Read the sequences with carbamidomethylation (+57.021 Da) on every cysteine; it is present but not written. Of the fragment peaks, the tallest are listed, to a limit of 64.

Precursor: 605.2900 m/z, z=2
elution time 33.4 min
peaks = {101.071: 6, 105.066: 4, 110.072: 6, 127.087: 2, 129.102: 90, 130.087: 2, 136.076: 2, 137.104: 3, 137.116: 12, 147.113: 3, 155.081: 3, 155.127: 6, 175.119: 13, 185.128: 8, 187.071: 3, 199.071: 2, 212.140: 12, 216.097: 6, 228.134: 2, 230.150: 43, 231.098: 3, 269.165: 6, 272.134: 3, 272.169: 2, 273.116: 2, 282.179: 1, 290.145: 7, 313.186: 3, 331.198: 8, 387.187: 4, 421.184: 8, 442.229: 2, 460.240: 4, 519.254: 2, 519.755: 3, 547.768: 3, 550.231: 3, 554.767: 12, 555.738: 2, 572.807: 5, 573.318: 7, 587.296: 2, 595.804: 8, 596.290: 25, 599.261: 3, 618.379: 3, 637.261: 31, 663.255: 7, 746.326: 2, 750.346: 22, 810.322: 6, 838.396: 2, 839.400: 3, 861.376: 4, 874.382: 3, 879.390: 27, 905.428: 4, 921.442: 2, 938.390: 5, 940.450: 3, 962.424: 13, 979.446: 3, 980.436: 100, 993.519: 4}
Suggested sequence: TKTEISEMN(+0.98)R (0.99)
Intensity explained: 58%
Backbone bonds with an ion: 9 of 9
Taxon: Homo sapiens
Precursor neutral mass: 1208.565 Da
Explained peaks:
ion	m/z
y1	175.119
b2-18	212.140
b2	230.150
int TE	231.098
y2-18	272.134
y2-17	273.116
y2	290.145
b3-18	313.186
b3	331.198
y3	421.184
b4-18	442.229
b4	460.240
y4	550.231
y9(2+)	554.767
precursor-18(2+)	596.290
y5	637.261
y6	750.346
y7-18	861.376
y7	879.390
y8-18	962.424
y8	980.436

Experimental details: The analysed material came from Homo sapiens. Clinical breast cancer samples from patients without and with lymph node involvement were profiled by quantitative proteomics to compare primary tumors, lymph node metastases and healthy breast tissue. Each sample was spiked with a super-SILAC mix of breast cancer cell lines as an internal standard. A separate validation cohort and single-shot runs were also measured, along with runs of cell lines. Protein digestion was performed with trypsin. Method used for fragmentation: HCD.